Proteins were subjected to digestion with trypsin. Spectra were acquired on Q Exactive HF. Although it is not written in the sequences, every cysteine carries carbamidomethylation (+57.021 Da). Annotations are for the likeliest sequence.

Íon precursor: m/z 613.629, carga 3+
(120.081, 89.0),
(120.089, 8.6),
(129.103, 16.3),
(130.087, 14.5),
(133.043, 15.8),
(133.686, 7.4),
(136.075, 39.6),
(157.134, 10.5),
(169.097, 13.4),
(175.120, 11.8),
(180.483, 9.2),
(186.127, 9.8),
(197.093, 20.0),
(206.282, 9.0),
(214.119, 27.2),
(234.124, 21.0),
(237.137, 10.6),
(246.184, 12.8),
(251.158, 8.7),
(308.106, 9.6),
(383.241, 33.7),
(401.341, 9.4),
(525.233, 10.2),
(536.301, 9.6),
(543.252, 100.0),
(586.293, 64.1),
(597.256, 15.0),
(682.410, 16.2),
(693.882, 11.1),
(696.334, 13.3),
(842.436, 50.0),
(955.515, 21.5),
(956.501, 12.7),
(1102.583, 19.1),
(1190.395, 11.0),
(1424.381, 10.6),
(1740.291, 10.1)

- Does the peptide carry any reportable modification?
  No, nothing to report.

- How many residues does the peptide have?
  Length: 14 residues.

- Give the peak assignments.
  y2 +VK at 246.18; y3 +H at 383.24; y5 +WI at 682.41; y6 +C at 842.44; y7 +I at 955.52; y8 +F at 1102.58; y10(2+) +EC at 696.33; b2 +VN at 214.12; y1-H2O at 129.10; y1-NH3 at 130.09; b2-NH3 at 197.09; a2 at 186.13; int(HV) at 237.14; int(CF) at 308.11; int(WIHV) at 536.30; F immonium at 120.08; C(cam) immonium at 133.04

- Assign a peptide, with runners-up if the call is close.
  VNFSECFICWIHVK
Assignment confidence: high, 99%
Other candidates: nothing close

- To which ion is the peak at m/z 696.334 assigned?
  What appears at m/z 696.334 is y10(2+), namely the last 10 residues (ECFICWIHVK), charge 2+.